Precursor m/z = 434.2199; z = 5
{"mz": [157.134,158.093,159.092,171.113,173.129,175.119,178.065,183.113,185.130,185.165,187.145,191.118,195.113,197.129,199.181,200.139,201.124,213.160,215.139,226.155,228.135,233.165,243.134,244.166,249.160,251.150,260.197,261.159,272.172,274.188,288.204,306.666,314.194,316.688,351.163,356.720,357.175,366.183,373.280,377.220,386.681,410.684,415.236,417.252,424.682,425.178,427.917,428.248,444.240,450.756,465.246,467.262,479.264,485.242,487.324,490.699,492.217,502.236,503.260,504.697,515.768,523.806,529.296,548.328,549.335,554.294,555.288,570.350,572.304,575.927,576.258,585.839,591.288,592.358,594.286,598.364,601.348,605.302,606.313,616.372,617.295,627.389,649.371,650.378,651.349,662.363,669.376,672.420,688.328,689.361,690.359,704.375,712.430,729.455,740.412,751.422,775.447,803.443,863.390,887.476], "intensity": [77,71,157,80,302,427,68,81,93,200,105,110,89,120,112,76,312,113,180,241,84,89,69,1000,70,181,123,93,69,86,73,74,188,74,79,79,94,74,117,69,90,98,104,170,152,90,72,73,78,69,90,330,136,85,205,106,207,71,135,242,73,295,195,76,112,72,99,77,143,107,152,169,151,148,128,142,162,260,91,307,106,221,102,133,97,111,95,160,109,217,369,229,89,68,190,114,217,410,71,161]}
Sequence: HGKYMAC[+57.0215]C[+57.0215]LLYRGDVVPK
ID confidence: high
PTMs: carbamidomethylation on C7 and carbamidomethylation on C8 | Molecular formula: C95H151N27O25S3 | Monoisotopic mass: 2166.0537 Da | Mass error: +4.4 ppm | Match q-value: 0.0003
Assignments:
y2-H2O: 226.16
y2: 244.17
y7-NH3(2+): 377.22
b7(2+): 424.68
y8(2+): 467.26
b8(2+): 504.70
y9(2+): 523.81
b14(3+): 575.93
b14(3+) isotope: 576.26
b5: 617.30
y11-H2O(2+): 651.35
b6: 688.33
b14(2+): 863.39

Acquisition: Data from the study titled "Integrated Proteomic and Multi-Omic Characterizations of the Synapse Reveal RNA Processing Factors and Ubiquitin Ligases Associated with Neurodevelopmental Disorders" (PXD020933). The study covers Homo sapiens and Mus musculus. The sample: strain: hiPSC-derived induced neurons; material: induced neurons; time: 3 weeks; extract: postsynaptic density fraction. Proteolysis: trypsin. The mass spectrometer used was Q Exactive, with HCD as the fragmentation method.